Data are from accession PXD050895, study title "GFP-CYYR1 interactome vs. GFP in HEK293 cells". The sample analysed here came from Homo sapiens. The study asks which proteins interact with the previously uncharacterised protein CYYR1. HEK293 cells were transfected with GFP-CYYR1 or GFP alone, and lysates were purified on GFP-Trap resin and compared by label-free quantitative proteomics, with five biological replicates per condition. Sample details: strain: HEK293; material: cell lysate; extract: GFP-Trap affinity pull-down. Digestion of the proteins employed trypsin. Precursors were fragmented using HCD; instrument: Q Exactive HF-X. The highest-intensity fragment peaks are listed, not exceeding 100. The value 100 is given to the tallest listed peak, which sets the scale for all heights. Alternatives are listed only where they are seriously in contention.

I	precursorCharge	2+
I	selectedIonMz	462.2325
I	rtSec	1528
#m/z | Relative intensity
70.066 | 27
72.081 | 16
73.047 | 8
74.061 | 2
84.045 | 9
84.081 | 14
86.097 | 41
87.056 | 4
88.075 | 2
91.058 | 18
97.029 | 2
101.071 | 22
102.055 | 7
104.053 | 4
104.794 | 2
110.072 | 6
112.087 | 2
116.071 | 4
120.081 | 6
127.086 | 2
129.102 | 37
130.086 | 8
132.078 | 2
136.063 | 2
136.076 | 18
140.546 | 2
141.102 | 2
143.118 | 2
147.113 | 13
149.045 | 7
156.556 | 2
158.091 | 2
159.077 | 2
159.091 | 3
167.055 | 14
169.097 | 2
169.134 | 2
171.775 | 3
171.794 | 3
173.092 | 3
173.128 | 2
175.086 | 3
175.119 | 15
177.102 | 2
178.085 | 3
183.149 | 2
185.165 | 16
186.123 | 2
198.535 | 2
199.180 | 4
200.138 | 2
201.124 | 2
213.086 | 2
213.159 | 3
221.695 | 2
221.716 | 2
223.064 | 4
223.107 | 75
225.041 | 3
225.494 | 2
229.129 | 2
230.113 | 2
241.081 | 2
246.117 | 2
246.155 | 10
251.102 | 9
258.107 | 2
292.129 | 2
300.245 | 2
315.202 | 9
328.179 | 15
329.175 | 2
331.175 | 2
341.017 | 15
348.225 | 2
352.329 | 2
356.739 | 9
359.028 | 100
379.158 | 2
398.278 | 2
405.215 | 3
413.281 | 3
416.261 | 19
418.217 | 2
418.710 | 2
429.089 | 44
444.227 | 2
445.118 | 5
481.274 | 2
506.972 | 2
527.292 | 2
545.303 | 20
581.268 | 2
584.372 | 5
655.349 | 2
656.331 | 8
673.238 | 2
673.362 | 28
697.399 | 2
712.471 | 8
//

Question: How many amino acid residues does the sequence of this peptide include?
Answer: Residue count: 8.

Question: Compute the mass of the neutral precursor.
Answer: Take the m/z, subtract 1.00728, multiply what remains by 2, and you get 922.450 Da.

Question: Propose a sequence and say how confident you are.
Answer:
#1 SYQEGLAR - near certain

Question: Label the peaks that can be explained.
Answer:
ion	m/z
a2	223.107
immonium L/I	86.097
y6	673.362
immonium Q	101.071
y5	545.303
y4	416.261
immonium Y	136.076
y6-18(2+)	328.179
y1	175.119
y2	246.155
b2	251.102
immonium E-18	84.045
y6-17	656.331
immonium E	102.055
y5-18	527.292
y6-18	655.349
immonium R-17	112.087
b3	379.158
y2-17	229.129
y1-17	158.091

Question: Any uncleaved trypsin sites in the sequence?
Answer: None.

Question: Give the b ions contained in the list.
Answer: b2 and b3.

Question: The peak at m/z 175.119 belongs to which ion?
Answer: The annotation at m/z 175.119 is y1, which stands for the last residue (R), charge 1+.

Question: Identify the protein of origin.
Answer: Protein AAR2 homolog (AAR2, Q9Y312), residues 187 to 194.